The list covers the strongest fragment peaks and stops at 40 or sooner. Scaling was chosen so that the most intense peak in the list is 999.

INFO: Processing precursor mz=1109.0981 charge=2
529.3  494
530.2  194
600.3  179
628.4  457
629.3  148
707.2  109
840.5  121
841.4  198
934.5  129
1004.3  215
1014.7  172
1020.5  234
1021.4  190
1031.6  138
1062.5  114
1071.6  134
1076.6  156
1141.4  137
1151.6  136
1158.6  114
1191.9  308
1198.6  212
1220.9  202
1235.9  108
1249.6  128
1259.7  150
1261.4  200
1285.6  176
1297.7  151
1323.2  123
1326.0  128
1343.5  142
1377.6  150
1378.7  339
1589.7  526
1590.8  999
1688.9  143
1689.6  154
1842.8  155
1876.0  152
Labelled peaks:
mz,ion
529.3,b2
530.2,b2 13C
600.3,a3
628.4,b3
629.3,b3 13C
707.2,y4 or b4-H2O
840.5,b5
1020.5,y7
1021.4,y7 13C
1377.6,y10
1589.7,y12
1688.9,y13
Ranked matches:
1. (+229.16)-LWVPDEEVSPETMVK(+229.16) | good, 90%
PTMs: a TMT 6/10/11-plex tag on the N-terminus and a TMT 6/10/11-plex tag on K15; Chemical formula: C95[13C]8H163N19[15N]2O30S; Calculated monoisotopic mass: 2216.1805 Da; Protein: Sister chromatid cohesion protein PDS5 homolog B (PDS5B, Q9NTI5); Location: 811-825; Order taken from the database: L1-W2, P4-D5, E6-V8, S9-K15

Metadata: The sample is from Homo sapiens. Peptides were produced with trypsin as the protease. The fragmentation method was CID, and the measurements were made on Orbitrap Fusion. Fragment tolerance: 0.5 m/z.